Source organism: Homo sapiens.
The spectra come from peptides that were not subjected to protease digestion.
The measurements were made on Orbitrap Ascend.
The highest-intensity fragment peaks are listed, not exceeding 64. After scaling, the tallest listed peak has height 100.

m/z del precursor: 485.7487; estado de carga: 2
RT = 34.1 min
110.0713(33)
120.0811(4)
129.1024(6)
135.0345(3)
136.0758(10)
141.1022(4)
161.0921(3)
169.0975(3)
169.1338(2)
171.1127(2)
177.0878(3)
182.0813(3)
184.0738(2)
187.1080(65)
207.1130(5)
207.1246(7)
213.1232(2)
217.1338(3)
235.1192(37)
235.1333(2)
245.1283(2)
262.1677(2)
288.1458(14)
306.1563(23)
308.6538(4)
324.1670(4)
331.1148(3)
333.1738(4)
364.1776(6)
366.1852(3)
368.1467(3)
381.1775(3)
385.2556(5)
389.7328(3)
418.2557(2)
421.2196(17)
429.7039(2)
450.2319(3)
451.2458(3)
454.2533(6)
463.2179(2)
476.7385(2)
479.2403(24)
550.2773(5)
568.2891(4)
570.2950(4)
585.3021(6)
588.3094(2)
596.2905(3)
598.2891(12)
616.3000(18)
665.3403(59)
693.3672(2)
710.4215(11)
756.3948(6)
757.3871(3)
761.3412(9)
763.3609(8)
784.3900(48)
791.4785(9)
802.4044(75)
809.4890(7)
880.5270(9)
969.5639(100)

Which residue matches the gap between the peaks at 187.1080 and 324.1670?
The residue mass of histidine (H) is 137.0589, which matches the gap of 137.0590.

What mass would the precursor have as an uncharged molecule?
Neutral mass = 2 × (m/z − 1.00728) = 969.483 Da.

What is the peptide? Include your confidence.
- APHPFPHPA - 99%

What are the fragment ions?
110.0713 -> immonium H, 120.0811 -> immonium F, 141.1022 -> a2, 169.0975 -> b2, 187.1080 -> y2, 207.1246 -> int(PH-CO), 217.1338 -> int(PF-CO), 235.1192 -> int(PH), 245.1283 -> int(PF), 288.1458 -> b3-H2O, 306.1563 -> b3, 324.1670 -> y3, 333.1738 -> y6++, 421.2196 -> y4, 450.2319 -> y8++, 476.7385 -> p-H2O++, 479.2403 -> int(PHPF), 550.2773 -> b5, 568.2891 -> y5, 665.3403 -> y6, 756.3948 -> a7, 784.3900 -> b7, 802.4044 -> y7

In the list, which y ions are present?
y2, y3, y4, y5, y6, y7 and y8.